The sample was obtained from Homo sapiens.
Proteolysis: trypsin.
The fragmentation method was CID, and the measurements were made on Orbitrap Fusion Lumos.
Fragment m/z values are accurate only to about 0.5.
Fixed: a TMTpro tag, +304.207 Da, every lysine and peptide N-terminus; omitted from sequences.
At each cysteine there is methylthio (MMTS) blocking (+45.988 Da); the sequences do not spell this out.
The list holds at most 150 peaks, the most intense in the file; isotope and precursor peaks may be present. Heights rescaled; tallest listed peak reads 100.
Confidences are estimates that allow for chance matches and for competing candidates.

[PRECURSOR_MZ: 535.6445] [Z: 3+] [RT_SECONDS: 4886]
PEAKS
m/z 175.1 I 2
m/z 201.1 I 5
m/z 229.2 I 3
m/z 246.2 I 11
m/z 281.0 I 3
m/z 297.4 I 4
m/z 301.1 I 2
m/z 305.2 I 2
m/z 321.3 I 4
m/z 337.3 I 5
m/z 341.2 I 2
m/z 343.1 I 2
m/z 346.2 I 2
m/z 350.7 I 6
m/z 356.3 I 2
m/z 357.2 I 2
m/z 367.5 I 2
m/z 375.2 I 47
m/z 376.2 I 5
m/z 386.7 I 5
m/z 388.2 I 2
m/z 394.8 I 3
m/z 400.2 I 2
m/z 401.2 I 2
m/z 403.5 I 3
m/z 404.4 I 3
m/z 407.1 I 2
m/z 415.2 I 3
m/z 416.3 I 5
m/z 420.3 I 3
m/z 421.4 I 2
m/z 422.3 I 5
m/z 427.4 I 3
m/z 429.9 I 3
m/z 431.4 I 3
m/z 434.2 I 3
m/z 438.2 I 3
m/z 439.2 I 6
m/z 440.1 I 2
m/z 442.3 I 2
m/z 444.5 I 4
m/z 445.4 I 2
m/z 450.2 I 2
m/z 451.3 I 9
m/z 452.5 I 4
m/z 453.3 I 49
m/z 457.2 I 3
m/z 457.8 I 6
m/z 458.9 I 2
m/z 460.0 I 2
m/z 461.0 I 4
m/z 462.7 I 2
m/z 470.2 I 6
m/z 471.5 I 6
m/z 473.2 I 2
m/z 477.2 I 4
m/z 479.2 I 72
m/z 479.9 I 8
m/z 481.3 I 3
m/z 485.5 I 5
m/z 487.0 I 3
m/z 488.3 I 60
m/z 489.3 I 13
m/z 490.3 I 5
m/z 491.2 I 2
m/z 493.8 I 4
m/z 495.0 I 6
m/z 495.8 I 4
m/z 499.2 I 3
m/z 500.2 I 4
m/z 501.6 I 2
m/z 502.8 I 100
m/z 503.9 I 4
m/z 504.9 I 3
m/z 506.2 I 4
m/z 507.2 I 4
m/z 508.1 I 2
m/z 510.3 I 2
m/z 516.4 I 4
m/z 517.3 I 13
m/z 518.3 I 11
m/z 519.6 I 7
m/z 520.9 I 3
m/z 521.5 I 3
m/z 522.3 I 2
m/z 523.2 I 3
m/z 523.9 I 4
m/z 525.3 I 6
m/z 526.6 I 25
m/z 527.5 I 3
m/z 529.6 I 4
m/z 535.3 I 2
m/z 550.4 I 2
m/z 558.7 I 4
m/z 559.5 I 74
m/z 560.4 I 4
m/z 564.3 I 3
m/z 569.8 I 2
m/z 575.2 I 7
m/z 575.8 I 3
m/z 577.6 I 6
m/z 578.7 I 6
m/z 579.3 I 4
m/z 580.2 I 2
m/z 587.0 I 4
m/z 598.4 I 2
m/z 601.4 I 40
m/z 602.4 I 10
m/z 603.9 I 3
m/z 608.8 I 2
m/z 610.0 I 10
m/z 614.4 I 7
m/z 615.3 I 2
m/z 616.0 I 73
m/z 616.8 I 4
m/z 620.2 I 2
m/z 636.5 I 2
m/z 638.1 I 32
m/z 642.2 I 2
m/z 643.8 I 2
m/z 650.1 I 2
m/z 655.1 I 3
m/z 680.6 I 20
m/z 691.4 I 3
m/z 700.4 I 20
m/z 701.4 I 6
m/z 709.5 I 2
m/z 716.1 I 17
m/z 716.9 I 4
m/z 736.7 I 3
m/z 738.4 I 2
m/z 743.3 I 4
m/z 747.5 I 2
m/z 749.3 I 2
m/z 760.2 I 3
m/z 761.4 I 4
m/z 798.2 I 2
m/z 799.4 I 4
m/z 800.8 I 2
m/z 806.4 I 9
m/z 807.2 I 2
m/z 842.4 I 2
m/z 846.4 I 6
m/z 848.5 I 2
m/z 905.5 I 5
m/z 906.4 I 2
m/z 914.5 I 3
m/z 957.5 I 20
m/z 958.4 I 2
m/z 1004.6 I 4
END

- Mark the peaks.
  - y1, 175.1
- y2, 246.2
- y3, 375.2
- y4, 488.3
- y5, 601.4
- y6, 700.4
- y8, 914.5
- b2, 477.2
- b4, 691.4
- b5, 806.4
- b6, 905.5
- b6++, 453.3
- b7, 1004.6
- b7++, 502.8
- b8++, 559.5
- b9++, 616.0
- b10++, 680.6
- b11++, 716.1
- y3 isotope, 376.2
- y4 isotope, 489.3
- y5 isotope, 602.4
- y6 isotope, 701.4
- b6 isotope, 906.4

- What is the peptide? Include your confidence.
  GDTLDVVLLEAR
Estimated confidence: 99%

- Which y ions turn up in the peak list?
  y1, y2, y3, y4, y5, y6 and y8.

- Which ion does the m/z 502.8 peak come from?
  Assignment for m/z 502.8: b7++, i.e. the first 7 residues (GDTLDVV), charge 2+.

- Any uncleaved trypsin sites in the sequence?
  No, none.